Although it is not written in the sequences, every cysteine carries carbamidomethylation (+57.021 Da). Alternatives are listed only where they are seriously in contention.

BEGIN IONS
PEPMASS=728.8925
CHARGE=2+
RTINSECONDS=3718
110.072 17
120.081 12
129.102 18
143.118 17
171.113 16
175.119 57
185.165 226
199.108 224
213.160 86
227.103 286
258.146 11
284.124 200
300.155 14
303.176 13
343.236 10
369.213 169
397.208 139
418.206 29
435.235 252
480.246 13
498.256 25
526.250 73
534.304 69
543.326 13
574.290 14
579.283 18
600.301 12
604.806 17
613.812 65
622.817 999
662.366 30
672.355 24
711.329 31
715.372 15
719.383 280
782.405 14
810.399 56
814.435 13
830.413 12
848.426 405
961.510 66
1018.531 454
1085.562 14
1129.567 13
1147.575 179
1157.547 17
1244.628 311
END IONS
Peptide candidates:
1. LVPEGIEGQVPYR - almost certain
Calculated monoisotopic mass: 1455.7722 Da
Precursor error: -1.2 ppm
Explained intensity: 90%
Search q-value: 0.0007
Precursor neutral mass: 1455.770 Da
Labelled peaks: internal GI-CO at 143.12, internal GI at 171.11, y1 at 175.12, a2 at 185.17, internal PE-CO at 199.11, b2 at 213.16, internal PE at 227.10, internal PEG at 284.12, internal EGI at 300.16, internal PEGI at 397.21, y3-NH3 at 418.21, y3 at 435.24, internal PEGIE at 526.25, y4 at 534.30, y10^2+ at 574.29, y11-H2O^2+ at 613.81, y11^2+ at 622.82, y5 at 662.37, y12^2+ at 672.36, y6 at 719.38, y7-H2O at 830.41, y7 at 848.43, y8 at 961.51, y9 at 1018.53, y10-H2O at 1129.57, y10 at 1147.58, y11 at 1244.63

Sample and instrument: Material from Methylocystis hydrogenophila was analysed. The sample: strain: SC2; material: cells. The digestion used trypsin. The mass spectrometer used for acquisition was Q Exactive.